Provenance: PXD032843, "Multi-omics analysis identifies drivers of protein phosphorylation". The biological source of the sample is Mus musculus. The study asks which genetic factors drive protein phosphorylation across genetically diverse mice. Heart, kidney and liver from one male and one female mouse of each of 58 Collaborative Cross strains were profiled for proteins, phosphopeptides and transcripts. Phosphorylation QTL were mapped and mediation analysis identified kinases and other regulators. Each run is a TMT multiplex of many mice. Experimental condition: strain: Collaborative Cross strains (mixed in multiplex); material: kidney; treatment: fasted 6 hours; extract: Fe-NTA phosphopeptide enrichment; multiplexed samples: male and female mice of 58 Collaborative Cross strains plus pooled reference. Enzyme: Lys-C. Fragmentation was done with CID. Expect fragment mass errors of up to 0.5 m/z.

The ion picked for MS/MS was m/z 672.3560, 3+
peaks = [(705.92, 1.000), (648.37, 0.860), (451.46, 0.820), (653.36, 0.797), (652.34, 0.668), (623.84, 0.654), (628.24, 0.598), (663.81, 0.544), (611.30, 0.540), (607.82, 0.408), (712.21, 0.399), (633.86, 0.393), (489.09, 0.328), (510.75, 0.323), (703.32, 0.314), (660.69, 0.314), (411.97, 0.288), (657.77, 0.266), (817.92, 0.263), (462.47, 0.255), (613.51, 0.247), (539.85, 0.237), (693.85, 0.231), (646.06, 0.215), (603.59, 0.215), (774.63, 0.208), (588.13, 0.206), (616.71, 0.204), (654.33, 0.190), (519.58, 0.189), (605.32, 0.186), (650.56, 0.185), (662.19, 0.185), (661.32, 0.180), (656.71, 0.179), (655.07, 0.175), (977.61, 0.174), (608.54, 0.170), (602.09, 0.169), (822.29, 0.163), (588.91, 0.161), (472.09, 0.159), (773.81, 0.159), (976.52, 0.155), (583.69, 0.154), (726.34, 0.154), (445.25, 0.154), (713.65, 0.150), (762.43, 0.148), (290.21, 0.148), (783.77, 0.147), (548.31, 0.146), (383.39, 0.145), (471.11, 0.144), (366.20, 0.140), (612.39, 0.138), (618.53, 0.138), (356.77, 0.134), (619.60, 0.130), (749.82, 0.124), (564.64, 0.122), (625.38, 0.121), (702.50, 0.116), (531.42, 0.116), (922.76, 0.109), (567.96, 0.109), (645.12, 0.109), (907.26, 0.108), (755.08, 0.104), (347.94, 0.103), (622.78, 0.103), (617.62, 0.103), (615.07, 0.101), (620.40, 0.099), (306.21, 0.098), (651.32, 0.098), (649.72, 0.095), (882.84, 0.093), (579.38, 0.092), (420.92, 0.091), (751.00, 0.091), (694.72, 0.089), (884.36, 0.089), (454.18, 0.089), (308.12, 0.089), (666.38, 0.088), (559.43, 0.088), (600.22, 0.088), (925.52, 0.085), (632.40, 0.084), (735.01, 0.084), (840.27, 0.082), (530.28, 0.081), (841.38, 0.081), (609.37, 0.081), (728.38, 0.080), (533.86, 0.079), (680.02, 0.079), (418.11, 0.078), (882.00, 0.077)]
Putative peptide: (+304.21)-IIYGGS(+79.97)VTGATC(+57.02)K(+304.21)
Confidence in the match: fairly high, 90%
Could also be: (+304.21)-IIYGGSVT(+79.97)GATC(+57.02)K(+304.21) - very low, 10%
Same sequence; the site is what is uncertain.
Elemental formula: C73[13C]14H146N17[15N]4O28PS
Calculated monoisotopic mass: 2014.0456 Da
Mass error: +0.3 ppm
Cleavages seen: 7 of 12
Protein: Triosephosphate isomerase (Tpi1, P17751)
Residues: 207-219
Precursor neutral mass: 2014.046 Da
Cleavage: one end was not made by the enzyme
Order not shown by the fragments: G4-T8, G9-A10
Peak annotations for the first candidate: 418.11 [b1], 451.46 [y1], 489.09 [b7-H3PO4++], 531.42 [b2], 567.96 [b9-H3PO4++], 607.82 [b9-H2O++], 611.30 [y2], 612.39 [y2 M+1], 652.34 [b10++], 661.32 [y10++], 703.32 [b11++], 712.21 [y3], 840.27 [y5]